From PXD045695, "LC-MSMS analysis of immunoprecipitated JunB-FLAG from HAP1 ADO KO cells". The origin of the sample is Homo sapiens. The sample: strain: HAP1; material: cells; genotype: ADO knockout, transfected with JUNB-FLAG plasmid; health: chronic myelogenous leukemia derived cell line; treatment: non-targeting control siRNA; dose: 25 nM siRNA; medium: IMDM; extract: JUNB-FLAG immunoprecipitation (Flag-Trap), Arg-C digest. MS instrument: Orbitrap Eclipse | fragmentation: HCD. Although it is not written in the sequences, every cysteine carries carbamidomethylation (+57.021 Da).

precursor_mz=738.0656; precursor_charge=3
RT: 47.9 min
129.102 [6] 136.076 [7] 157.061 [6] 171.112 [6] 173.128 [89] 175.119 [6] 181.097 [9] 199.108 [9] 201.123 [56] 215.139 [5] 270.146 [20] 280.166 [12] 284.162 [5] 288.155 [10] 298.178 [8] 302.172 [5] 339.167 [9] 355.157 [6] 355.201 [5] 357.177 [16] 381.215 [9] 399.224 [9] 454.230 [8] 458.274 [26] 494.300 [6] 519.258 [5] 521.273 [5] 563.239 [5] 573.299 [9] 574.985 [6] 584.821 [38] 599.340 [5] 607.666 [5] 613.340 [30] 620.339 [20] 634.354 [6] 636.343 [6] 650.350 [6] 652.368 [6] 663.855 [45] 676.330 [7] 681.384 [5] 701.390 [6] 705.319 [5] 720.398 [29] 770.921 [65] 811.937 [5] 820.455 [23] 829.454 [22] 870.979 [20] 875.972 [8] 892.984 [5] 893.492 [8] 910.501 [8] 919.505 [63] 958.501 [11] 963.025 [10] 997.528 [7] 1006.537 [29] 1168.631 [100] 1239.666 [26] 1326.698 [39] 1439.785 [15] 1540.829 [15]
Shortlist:
  SLSSPTVTLSAPLEGAKDSPVR	near certain
Modifications: none
Monoisotopic mass: 2211.1747 Da
Precursor error: +0.1 ppm
Share of listed intensity explained: 83%
Bonds covered: 15 of 21
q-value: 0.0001
Protein: E3 ubiquitin-protein ligase NEDD4-like (NEDD4L, Q96PU5)
Position in protein: 446-467
Protein's organism: Homo sapiens
Neutral mass: 2211.175 Da
Order not shown by the fragments: S1-L2, T6-V7, P12-L13, G15-A16, S19-V21
Marked peaks: [(171.112, "int(PT-CO)"), (173.128, "a2"), (175.119, "y1"), (181.097, "int(PT-H2O)"), (199.108, "int(PT)"), (201.123, "b2"), (215.139, "int(TL)"), (270.146, "b3-H2O"), (280.166, "int(PTV-H2O)"), (284.162, "int(SPV)"), (288.155, "b3"), (298.178, "int(PTV)"), (302.172, "int(TVT)"), (357.177, "b4-H2O"), (399.224, "int(PTVT)"), (454.230, "b5-H2O"), (458.274, "y4"), (584.821, "y11^2+"), (599.340, "int(PTVTLS)"), (620.339, "y12^2+"), (663.855, "y13^2+"), (701.390, "y6"), (720.398, "y14^2+"), (770.921, "y15^2+"), (811.937, "b17-NH3^2+"), (820.455, "b17^2+"), (829.454, "y8"), (870.979, "y17^2+"), (910.501, "y18-H2O^2+"), (919.505, "y18^2+"), (958.501, "y9"), (963.025, "y19^2+"), (997.528, "y20-H2O^2+"), (1006.537, "y20^2+"), (1168.631, "y11"), (1239.666, "y12"), (1326.698, "y13"), (1439.785, "y14"), (1540.829, "y15")]